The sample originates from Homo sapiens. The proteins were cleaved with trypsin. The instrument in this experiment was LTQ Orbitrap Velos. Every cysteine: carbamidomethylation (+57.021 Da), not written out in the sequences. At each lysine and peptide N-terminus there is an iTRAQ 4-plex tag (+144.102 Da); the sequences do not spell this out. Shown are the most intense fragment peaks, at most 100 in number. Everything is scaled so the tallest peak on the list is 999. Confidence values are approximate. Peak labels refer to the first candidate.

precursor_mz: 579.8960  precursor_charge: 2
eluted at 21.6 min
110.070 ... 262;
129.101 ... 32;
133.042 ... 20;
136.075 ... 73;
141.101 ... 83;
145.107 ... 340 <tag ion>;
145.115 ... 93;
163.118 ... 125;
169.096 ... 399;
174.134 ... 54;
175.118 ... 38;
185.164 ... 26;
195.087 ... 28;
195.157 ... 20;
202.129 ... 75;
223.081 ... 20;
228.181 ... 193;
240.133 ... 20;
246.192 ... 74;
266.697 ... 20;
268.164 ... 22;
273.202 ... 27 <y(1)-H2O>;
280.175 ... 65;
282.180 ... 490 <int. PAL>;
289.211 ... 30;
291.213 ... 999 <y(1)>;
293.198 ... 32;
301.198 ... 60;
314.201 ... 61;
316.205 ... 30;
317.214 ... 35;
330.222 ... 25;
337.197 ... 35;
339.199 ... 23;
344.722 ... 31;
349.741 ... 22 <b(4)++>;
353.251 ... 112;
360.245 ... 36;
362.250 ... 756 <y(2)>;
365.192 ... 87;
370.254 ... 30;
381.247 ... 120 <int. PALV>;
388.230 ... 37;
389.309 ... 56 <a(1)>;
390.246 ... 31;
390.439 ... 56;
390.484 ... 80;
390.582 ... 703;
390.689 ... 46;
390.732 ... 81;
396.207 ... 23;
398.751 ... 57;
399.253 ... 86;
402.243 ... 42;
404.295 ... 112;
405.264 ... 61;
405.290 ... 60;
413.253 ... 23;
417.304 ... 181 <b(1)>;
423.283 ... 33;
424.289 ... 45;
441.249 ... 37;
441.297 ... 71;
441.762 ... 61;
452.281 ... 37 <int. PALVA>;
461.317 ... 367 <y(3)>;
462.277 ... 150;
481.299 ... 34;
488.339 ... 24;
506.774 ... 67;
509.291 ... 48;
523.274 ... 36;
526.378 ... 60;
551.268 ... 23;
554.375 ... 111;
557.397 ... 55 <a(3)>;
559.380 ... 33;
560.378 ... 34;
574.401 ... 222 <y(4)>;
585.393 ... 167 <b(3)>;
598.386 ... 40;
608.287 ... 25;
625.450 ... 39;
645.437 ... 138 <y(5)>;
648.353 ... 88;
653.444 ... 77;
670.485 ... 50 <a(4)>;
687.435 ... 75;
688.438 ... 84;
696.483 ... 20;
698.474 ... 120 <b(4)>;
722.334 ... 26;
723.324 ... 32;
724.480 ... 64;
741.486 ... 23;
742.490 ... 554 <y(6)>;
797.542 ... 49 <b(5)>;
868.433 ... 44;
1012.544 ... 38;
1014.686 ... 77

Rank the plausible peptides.
KPALVAK
Certainty: very strong

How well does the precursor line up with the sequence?
The mass error is -7.5 ppm, as the calculated m/z is 579.9004.

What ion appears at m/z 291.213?
You are looking at y(1) at m/z 291.213, which corresponds to the last residue (K), charge 1+.